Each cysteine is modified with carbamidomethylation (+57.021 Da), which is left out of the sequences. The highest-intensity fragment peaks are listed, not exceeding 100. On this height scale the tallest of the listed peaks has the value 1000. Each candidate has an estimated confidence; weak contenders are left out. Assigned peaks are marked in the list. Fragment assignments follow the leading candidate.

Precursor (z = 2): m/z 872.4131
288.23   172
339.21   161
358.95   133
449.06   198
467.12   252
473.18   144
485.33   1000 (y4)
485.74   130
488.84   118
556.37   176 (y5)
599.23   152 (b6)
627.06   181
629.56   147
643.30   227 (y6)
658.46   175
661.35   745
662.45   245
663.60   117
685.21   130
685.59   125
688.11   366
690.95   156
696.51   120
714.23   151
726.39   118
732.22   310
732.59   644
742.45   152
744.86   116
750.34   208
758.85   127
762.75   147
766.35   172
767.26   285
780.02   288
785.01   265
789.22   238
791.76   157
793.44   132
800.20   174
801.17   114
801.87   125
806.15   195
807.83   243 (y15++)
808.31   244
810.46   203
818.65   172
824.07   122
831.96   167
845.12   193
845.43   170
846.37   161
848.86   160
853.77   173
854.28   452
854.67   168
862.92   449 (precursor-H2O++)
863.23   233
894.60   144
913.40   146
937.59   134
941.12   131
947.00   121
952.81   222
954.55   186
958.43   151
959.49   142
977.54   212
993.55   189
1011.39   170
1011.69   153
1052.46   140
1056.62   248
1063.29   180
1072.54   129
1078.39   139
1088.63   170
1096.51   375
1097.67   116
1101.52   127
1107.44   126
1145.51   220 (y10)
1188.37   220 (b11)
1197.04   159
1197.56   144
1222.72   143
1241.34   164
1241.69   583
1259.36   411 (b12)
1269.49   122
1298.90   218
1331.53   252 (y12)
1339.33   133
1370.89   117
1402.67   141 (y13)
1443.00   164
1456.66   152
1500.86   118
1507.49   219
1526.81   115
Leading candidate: EVLADAEEDESAPLQK
How sure: 98%
Modified residues: none | Monoisotopic mass: 1742.8210 Da | Precursor mass error: -5.4 ppm | Matched intensity: 17% | Cleavages seen: 7 of 15 | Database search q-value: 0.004 | Protein's organism: Prymnesium parvum | Measured neutral mass: 1742.812 Da

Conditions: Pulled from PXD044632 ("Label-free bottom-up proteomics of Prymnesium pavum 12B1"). Sample origin: Prymnesium parvum. Sample details: strain: 12B1; material: lyophilized cell pellet; extract: tryptic peptides (urea/SDS lysate). Digestion enzyme: trypsin. Which instrument and fragmentation? Orbitrap Fusion and CID. The fragment scans are low resolution (about ±0.5 m/z).